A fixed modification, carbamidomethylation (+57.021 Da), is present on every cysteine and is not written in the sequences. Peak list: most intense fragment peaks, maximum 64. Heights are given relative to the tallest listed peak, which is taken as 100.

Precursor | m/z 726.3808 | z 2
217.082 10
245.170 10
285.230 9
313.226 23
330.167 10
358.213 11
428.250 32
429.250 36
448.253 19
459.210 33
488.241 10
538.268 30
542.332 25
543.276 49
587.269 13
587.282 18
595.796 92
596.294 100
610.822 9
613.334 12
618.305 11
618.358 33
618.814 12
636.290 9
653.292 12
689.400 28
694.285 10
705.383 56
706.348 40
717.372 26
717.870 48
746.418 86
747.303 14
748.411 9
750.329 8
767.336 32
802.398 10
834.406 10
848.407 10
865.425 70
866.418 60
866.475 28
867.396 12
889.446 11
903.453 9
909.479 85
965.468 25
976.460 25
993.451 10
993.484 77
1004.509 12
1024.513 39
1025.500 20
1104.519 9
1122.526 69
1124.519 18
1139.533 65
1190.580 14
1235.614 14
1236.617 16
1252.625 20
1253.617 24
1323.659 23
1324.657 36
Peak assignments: 448.253 = y4, 618.358 = y6 +GL, 689.400 = y7 +A, 746.418 = y8 +G, 909.479 = y9 +Y, 543.276 = b5, 706.348 = b6 +Y, 834.406 = b8 +GA, 1004.509 = b10 +GL, 717.372 = precursor-H2O++, 717.870 = precursor-NH3++, 428.250 = internal-ALDK
Ranking:
1. N[Deamidated]ALDKYGAGLSSVR (55%)
2. N[Deamidated]ALKDYGAGLSSVR (15%)
Two adjacent residues could be the other way round.

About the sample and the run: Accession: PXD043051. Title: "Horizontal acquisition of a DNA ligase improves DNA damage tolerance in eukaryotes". The origin of the sample is Adineta vaga. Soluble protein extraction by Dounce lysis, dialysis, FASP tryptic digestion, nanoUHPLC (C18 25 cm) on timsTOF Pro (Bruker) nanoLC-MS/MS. Sample details: material: whole animal soluble protein extract. The protein sample was treated with trypsin for digestion. Spectrometer: timsTOF Pro.